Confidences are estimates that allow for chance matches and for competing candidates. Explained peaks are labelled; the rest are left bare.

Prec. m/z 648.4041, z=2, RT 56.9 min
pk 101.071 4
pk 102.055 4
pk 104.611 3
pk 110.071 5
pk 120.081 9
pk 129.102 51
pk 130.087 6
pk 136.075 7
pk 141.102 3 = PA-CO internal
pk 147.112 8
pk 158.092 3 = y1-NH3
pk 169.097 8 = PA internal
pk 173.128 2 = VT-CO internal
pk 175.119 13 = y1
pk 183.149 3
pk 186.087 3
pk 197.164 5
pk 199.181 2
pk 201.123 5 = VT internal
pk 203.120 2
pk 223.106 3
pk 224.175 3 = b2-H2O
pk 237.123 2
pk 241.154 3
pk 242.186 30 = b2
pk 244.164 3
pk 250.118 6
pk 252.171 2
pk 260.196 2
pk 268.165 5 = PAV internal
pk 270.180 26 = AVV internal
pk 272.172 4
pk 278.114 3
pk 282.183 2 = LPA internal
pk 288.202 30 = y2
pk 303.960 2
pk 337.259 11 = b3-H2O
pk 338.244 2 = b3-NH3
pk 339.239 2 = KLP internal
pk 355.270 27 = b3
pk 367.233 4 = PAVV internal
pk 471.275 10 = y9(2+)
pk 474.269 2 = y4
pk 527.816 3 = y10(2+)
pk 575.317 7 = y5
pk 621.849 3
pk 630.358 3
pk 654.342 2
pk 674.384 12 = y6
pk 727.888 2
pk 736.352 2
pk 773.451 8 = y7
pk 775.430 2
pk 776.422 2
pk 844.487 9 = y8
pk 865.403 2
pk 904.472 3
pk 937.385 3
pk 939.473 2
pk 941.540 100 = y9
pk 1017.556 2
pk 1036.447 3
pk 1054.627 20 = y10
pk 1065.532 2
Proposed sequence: LKLPAVVTADLR
P(correct): 99%
PTMs: none; Calculated monoisotopic mass: 1294.7973 Da; Cleavages seen: 9 of 11; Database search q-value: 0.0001

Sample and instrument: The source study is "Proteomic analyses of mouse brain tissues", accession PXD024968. The biological source of the sample is Mus musculus. Protease: trypsin. Which instrument and fragmentation? Q Exactive HF and HCD.